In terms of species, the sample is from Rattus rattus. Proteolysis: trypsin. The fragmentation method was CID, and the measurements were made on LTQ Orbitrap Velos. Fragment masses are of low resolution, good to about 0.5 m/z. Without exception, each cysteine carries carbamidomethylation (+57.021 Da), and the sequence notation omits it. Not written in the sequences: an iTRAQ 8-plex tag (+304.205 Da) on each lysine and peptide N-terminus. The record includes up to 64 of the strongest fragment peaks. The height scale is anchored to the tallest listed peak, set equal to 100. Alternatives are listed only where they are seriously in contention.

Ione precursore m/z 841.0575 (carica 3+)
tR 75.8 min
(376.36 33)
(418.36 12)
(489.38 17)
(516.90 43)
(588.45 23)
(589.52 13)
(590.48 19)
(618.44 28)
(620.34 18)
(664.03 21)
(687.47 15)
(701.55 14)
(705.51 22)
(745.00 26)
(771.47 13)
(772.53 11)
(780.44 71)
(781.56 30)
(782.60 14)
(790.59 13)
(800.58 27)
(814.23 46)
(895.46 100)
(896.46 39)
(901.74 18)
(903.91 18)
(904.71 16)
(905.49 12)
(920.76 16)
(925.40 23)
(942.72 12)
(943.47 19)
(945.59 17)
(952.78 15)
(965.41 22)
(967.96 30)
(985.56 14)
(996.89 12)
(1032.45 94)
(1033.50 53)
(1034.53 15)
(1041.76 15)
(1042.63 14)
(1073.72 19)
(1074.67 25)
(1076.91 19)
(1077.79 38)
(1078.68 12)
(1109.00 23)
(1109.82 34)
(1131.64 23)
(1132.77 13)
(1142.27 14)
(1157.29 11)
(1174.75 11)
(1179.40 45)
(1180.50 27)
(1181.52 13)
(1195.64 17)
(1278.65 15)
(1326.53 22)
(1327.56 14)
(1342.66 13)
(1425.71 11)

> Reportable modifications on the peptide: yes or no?
Yes, as follows: oxidation on M6.

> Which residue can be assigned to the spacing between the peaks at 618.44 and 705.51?
The gap comes to 87.07. The residue that fits is serine (S), residue mass 87.03.

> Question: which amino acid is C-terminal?
R, that is, arginine.

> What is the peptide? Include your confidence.
ALESLM[Oxidation]TEFFHDCTTNER (firm, 99%)

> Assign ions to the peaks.
376.36	b1
418.36	y3
489.38	b2
516.90	y8²⁺
590.48	y9²⁺ or a3
618.44	b3
620.34	y5
664.03	y10²⁺
687.47	b4-H2O
705.51	b4
780.44	y6
781.56	y6 13C
790.59	a5
800.58	b5-H2O
814.23	b11²⁺
895.46	y7
896.46	y7 13C
942.72	b13-H2O²⁺
952.78	y15²⁺
965.41	b6
1032.45	y8
1033.50	y8 13C
1073.72	y17²⁺
1109.82	b16²⁺
1179.40	y9
1180.50	y9 13C
1195.64	b8
1326.53	y10
1327.56	y10 13C
1342.66	b9

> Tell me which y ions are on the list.
y3, y5, y6, y7, y8, y9, y10, y15 and y17.

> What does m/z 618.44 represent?
The ion observed at m/z 618.44 is b3. It represents the first 3 residues (ALE), charge 1+.